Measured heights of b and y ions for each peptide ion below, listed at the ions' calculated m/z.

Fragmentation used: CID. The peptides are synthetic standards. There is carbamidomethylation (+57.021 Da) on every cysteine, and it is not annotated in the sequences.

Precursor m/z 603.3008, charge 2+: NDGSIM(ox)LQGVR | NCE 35
175.1190	9	y1
230.0771	19	b2
274.1874	7	y2
287.0986	7	b3
331.2088	73	y3
374.1306	20	b4
416.7391	6	y7++
459.2674	50	y4
460.2551	9	y8++
487.2147	7	b5
488.7658	14	y9++
546.2793	19	y10++
572.3515	49	y5
634.2501	8	b6
719.3868	100	y6
747.3342	11	b7
832.4709	57	y7
875.3928	27	b8
919.5030	22	y8
932.4142	3	b9
976.5244	50	y9
1031.4827	25	b10

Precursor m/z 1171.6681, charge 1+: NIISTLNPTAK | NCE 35
341.2183	9	b3
416.2504	82	y4
428.2504	4	b4
529.2980	16	b5
530.2933	73	y5
642.3821	21	b6
643.3774	46	y6
744.4250	36	y7
756.4250	25	b7
831.4570	100	y8
853.4778	5	b8
944.5411	63	y9
954.5255	15	b9
1025.5626	38	b10
1057.6252	12	y10

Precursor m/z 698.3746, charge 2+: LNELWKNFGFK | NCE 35
228.1343	13	b2
294.1812	2	y2
357.1768	36	b3
392.7213	2	b6++
463.7478	3	y7++
470.2609	12	b4
498.2711	3	y4
520.2898	8	y8++
584.8111	38	y9++
612.3140	3	y5
625.3218	5	b10++
641.8326	53	y10++
656.3402	11	b5
740.4090	50	y6
926.4883	100	y7
1039.5724	43	y8
1168.6150	24	y9
1249.6365	4	b10
1282.6578	2	y10

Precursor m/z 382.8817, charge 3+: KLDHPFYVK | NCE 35
147.1128	3	y1
247.6397	3	b4++
327.1865	100	y5++
395.7159	3	y6++
409.2445	5	y3
451.2320	3	b7++
453.2294	6	y7++
494.2722	27	b4
500.7662	10	b8++
509.7715	21	y8++
556.3130	3	y4
653.3657	6	y5

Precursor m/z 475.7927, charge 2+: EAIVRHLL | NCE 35
201.0870	14	b2
245.1860	14	y2
314.1711	9	b3
353.7034	14	b6++
375.7529	32	y6++
382.2449	9	y3
410.2454	100	b7++
411.2714	36	y7++
538.3460	23	y4
569.3406	9	b5
637.4144	41	y5
706.3995	32	b6
750.4985	14	y6

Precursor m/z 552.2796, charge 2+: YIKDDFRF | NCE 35
166.0863	3	y1
277.1547	2	b2
292.6450	7	y4++
322.1874	5	y2
350.1585	1	y5++
405.2496	7	b3
414.2060	1	y6++
469.2558	100	y3
470.7480	61	y7++
520.2766	18	b4
584.2827	20	y4
635.3035	51	b5
699.3097	19	y5
827.4046	1	y6
938.4730	2	b7
940.4887	6	y7

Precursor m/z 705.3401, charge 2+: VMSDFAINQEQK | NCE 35
231.1162	6	b2
275.1714	3	y2
318.1482	3	b3
404.2140	8	y3
415.7220	2	y7++
433.1751	8	b4
489.2562	3	y8++
532.2725	16	y4
546.7697	2	y9++
580.2435	13	b5
590.2856	16	y10++
646.3155	100	y5
651.2807	25	b6
655.8059	7	y11++
759.3995	50	y6
764.3647	42	b7
830.4366	47	y7
878.4077	9	b8
977.5051	20	y8
1006.4662	10	b9
1092.5320	11	y9
1135.5088	9	b10
1179.5641	56	y10
1263.5674	15	b11

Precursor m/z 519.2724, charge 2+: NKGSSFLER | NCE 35
175.1190	4	y1
243.1452	9	b2
282.6606	2	y4++
300.1666	3	b3
304.1616	2	y2
369.6927	2	y6++
387.1987	4	b4
417.2456	5	y3
462.2509	21	y8++
474.2307	4	b5
564.3140	6	y4
621.2991	2	b6
651.3461	10	y5
734.3832	3	b7
738.3781	14	y6
795.3995	100	y7
863.4258	5	b8

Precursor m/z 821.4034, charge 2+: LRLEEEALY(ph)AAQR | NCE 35
270.1924	15	b2
303.1775	11	y2
374.2146	17	y3
383.2765	11	b3
385.7058	1	b6++
445.2518	29	y4
477.7664	2	b8++
501.2262	1	y8++
512.3191	54	b4
599.2812	9	b9++
630.2688	2	y10++
634.7997	4	b10++
641.3617	67	b5
670.3183	3	b11++
686.8109	3	y11++
688.2814	47	y5
734.3476	2	b12++
764.8614	28	y12++
770.4043	100	b6
801.3655	41	y6
841.4414	30	b7
872.4026	100	y7
954.5255	56	b8
1001.4452	36	y8
1130.4878	36	y9
1197.5552	36	b9
1259.5304	16	y10
1268.5923	22	b10
1339.6294	29	b11
1372.6144	57	y11
1467.6880	38	b12

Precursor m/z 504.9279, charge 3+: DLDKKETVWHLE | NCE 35
148.0604	5	y1
199.6053	3	y3++
229.1183	10	b2
236.6237	2	b4++
261.1445	12	y2
292.6450	2	y4++
300.6712	2	b5++
342.1792	5	y5++
344.1452	10	b3
365.1925	4	b6++
392.7030	4	y6++
398.2034	10	y3
415.7163	11	b7++
457.2243	9	y7++
465.2505	4	b8++
472.2402	4	b4
521.2719	5	y8++
558.2902	3	b9++
584.2827	46	y4
585.3193	44	y9++
600.3351	6	b5
626.8196	93	b10++
642.8328	100	y10++
683.3511	76	y5
699.3748	38	y11++
729.3777	4	b6
784.3988	7	y6
830.4254	2	b7
913.4414	3	y7
1041.5364	3	y8